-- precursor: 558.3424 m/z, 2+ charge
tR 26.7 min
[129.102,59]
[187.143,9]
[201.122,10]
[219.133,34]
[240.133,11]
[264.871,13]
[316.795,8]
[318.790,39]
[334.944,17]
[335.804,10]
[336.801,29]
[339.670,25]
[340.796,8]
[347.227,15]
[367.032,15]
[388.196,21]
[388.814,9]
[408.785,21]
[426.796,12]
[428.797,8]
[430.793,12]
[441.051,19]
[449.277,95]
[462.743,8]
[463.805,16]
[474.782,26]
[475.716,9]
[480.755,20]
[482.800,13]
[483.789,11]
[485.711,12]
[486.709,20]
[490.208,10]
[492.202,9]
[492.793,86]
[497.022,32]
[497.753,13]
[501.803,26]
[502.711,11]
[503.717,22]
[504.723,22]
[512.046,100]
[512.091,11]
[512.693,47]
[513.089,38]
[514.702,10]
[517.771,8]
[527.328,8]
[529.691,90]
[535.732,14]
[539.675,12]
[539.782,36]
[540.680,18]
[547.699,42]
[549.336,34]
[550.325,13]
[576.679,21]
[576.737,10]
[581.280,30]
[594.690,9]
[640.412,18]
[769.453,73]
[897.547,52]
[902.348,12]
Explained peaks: b7++ at 449.277 | b8++ at 492.793 | b6+ at 769.453 | b7+ at 897.547 | p-H2O++ at 549.336 | y2+ at 219.133 | b5+ at 640.412 | y3+ at 347.227 | b8-H2O++ at 483.789 | y2-H2O+ at 201.122 | b4+ at 527.328
Suggested sequence: KRLEIEKSL
Probability correct: 99%
Mods: none; Elemental formula: C49H90N14O15; Bond coverage: 5 of 8; Species: Homo sapiens; Residues whose order the peaks leave open: K1-E4

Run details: Organism of origin: Homo sapiens. Conditions of this sample: material: tumor tissue; clinical group: clear cell renal cell carcinoma; extract: HLA class I peptides (W6/32 immunoprecipitation). Take into account that no protease digestion was applied to these peptides. Tandem mass spectra were obtained on LTQ Orbitrap by means of HCD fragmentation.